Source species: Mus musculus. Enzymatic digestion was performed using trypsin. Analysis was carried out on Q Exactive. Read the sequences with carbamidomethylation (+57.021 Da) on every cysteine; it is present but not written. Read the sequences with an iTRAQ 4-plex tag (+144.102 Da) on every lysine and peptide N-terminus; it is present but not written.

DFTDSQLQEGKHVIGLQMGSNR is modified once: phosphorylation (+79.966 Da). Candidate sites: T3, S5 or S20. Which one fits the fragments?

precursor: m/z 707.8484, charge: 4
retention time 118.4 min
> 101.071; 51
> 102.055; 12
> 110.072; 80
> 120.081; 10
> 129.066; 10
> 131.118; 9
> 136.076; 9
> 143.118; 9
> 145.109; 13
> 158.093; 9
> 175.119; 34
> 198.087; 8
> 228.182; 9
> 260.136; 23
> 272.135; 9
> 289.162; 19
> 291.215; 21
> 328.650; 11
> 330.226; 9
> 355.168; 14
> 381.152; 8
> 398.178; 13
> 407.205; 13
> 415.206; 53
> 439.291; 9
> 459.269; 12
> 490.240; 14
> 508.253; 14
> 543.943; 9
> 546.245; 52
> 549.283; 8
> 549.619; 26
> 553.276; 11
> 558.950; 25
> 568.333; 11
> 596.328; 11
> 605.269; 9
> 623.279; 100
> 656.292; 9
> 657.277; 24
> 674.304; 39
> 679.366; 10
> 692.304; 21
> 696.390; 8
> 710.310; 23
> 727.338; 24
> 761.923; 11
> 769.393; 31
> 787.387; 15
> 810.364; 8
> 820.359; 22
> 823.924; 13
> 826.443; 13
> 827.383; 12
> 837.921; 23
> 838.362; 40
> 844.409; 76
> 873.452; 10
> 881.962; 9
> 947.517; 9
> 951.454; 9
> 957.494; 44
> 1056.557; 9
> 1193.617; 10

There is a fit between b_12+++ at 558.950, b_11++ at 769.393 and b_6 at 838.362 and S20, and none between b_12+++ at 558.950, b_11++ at 769.393 and b_6 at 838.362 and S5. Modification at S20 explains b_4 at 623.279, b_11++ at 769.393 and b_6 at 838.362; modification at T3 does not. Result: site S20, DFTDSQLQEGKHVIGLQMGS(ph)NR.

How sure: secure, 99%
Labelled peaks: [(101.071, "imm. Q"), (102.055, "imm. E"), (110.072, "imm. H"), (120.081, "imm. F"), (145.109, "whole tag"), (158.093, "y_1-NH3"), (175.119, "y_1"), (260.136, "b_1"), (272.135, "y_2-NH3"), (289.162, "y_2"), (330.226, "int. GK"), (407.205, "b_2"), (415.206, "y_4-H3PO4"), (459.269, "int. EGK"), (490.240, "b_3-H2O"), (508.253, "b_3"), (546.245, "y_5-H3PO4"), (558.950, "b_12+++"), (596.328, "int. EGKH"), (605.269, "b_4-H2O"), (623.279, "b_4"), (674.304, "y_6-H3PO4"), (692.304, "b_5-H2O"), (710.310, "b_5"), (761.923, "y_13-H3PO4++"), (769.393, "b_11++"), (787.387, "y_7-H3PO4"), (820.359, "b_6-H2O"), (826.443, "y_14-H3PO4++"), (837.921, "b_12++"), (838.362, "b_6"), (844.409, "y_8-H3PO4"), (951.454, "b_7"), (957.494, "y_9-H3PO4"), (1056.557, "y_10-H3PO4"), (1193.617, "y_11-H3PO4")]